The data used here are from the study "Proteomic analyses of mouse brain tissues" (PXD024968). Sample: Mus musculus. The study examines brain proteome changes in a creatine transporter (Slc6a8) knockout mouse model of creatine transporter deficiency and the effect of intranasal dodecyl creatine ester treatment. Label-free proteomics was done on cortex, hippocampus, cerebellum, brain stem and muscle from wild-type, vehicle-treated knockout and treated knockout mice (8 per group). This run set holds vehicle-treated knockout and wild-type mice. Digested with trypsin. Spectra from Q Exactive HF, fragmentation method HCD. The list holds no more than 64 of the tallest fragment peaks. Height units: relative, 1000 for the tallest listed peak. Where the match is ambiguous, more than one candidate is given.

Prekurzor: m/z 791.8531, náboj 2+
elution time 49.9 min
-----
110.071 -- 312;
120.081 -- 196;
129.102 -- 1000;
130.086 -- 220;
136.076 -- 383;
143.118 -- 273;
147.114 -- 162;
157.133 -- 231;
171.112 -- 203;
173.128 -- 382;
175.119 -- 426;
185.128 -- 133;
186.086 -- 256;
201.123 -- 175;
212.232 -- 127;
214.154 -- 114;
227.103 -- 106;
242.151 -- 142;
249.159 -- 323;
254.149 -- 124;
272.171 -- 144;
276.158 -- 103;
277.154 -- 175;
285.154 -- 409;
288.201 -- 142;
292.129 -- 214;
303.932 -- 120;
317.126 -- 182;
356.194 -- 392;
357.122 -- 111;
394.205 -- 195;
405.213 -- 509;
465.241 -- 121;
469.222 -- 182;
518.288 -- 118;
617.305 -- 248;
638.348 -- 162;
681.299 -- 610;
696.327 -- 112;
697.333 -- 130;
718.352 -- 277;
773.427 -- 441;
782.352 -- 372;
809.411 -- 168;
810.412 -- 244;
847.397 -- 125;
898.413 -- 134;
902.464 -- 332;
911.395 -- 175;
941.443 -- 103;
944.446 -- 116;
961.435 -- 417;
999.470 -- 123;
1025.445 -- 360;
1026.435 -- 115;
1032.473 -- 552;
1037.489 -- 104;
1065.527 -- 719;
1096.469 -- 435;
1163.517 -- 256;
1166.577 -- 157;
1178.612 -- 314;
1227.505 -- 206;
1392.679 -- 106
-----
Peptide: GLNAMANETPDFM(ox)R
Estimated confidence: near certain
Precursor mass error: +0.1 ppm | Intensity explained: 40% | Cleavages seen: 11 of 13 | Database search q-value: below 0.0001 | Order not shown by the fragments: G1-L2, F12-M13
Assignments: 175.119 (y1), 469.222 (y3), 681.299 (y5), 782.352 (y6), 911.395 (y7), 1025.445 (y8), 1096.469 (y9), 1227.505 (y10), 171.112 (b2), 285.154 (b3), 356.194 (b4), 999.470 (b10), 617.305 (y5-64), 718.352 (y6-64), 847.397 (y7-64), 961.435 (y8-64), 1032.473 (y9-64), 1163.517 (y10-64), 143.118 (a2), 317.126 (internal NAM), 120.081 (imm. F)
Probable co-eluting peptide: IYQIYEGTAQIQR, 2+, precursor 791.91. Ions: 277.154 (b2), 405.213 (b3), 773.427 (y7), 902.464 (y8), 1065.527 (y9), 1178.612 (y10)